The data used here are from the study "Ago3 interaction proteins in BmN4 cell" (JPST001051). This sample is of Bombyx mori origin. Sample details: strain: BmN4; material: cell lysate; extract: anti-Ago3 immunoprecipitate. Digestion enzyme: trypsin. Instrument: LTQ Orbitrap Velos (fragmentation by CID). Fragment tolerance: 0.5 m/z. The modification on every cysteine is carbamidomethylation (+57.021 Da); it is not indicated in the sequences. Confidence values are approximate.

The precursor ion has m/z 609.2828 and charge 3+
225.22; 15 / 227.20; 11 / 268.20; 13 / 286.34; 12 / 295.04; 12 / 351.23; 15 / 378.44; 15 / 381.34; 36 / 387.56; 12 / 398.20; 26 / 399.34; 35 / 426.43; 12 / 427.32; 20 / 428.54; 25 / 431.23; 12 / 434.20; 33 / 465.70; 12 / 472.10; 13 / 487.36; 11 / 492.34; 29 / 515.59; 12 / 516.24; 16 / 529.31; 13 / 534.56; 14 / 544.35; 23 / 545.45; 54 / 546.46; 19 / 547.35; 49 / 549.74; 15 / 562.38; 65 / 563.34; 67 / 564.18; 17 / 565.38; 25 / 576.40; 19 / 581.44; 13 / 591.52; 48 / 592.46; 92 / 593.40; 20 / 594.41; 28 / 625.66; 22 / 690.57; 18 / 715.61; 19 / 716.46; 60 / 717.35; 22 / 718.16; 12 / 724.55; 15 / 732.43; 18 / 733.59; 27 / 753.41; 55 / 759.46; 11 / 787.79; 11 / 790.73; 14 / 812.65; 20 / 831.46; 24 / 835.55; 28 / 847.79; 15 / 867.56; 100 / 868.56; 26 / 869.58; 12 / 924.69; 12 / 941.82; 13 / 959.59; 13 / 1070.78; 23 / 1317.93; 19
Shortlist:
- AITIYGNPENCTNACK (very strong)
Modified residues: only the fixed ones; Mass error: +7.2 ppm; Share of listed intensity explained: 35%; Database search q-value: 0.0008; Observed mass: 1824.827 Da
Explained peaks:
225.22; 15 "?" / 227.20; 11 "?" / 268.20; 13 "b3-H2O" / 286.34; 12 "b3" / 295.04; 12 "?" / 351.23; 15 "?" / 378.44; 15 "?" / 381.34; 36 "b4-H2O" / 387.56; 12 "?" / 398.20; 26 "?" / 399.34; 35 "b4" / 426.43; 12 "?" / 427.32; 20 "?" / 428.54; 25 "?" / 431.23; 12 "?" / 434.20; 33 "y7²⁺" / 465.70; 12 "?" / 472.10; 13 "?" / 487.36; 11 "?" / 492.34; 29 "y4" / 515.59; 12 "?" / 516.24; 16 "?" / 529.31; 13 "?" / 534.56; 14 "?" / 544.35; 23 "b5-H2O" / 545.45; 54 "?" / 546.46; 19 "?" / 547.35; 49 "y9²⁺" / 549.74; 15 "?" / 562.38; 65 "b5" / 563.34; 67 "?" / 564.18; 17 "?" / 565.38; 25 "?" / 576.40; 19 "?" / 581.44; 13 "?" / 591.52; 48 "?" / 592.46; 92 "?" / 593.40; 20 "y5" / 594.41; 28 "?" / 625.66; 22 "?" / 690.57; 18 "?" / 715.61; 19 "?" / 716.46; 60 "?" / 717.35; 22 "?" / 718.16; 12 "?" / 724.55; 15 "?" / 732.43; 18 "?" / 733.59; 27 "b7" / 753.41; 55 "y6" / 759.46; 11 "?" / 787.79; 11 "?" / 790.73; 14 "?" / 812.65; 20 "?" / 831.46; 24 "b15-H2O²⁺" / 835.55; 28 "?" / 847.79; 15 "?" / 867.56; 100 "y7" / 868.56; 26 "y7 13C" / 869.58; 12 "?" / 924.69; 12 "?" / 941.82; 13 "?" / 959.59; 13 "b9" / 1070.78; 23 "?" / 1317.93; 19 "?"